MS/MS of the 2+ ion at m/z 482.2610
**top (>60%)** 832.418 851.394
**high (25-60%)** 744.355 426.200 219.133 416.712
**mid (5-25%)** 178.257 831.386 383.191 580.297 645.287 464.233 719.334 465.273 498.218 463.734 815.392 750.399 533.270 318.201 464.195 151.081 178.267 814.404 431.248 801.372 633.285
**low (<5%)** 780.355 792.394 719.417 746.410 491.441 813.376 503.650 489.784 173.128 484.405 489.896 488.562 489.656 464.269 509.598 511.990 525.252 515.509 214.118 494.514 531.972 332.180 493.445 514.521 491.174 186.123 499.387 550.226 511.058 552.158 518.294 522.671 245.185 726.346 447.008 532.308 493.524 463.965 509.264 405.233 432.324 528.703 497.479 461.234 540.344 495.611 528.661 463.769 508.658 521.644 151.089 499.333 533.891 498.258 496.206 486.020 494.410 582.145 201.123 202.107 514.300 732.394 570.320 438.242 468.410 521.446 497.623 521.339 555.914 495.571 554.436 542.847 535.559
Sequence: NVFATDAIL (likely, 70%) or NVYVGDALL (long shot, 10%)
Peak annotations (top candidate):
y2	245.185
y4	431.248
y7	750.399
b2	214.118
b5	533.270
b7	719.334
b8	832.418
y7-H2O	732.394
b8-H2O	814.404
b8-NH3	815.392
a2	186.123
Apparently also in the isolation window: GPVEDFVSL, charge 2, m/z 481.74; its peaks: y2 219.133, y3 318.201, b4 383.191, y4 465.273, b5 498.218, y5 580.297, b6 645.287, b7 744.355, b8 831.386

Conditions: The sample was obtained from Homo sapiens. Digestion protocol: none (no protease). Data were collected with CID fragmentation on Orbitrap Fusion Lumos.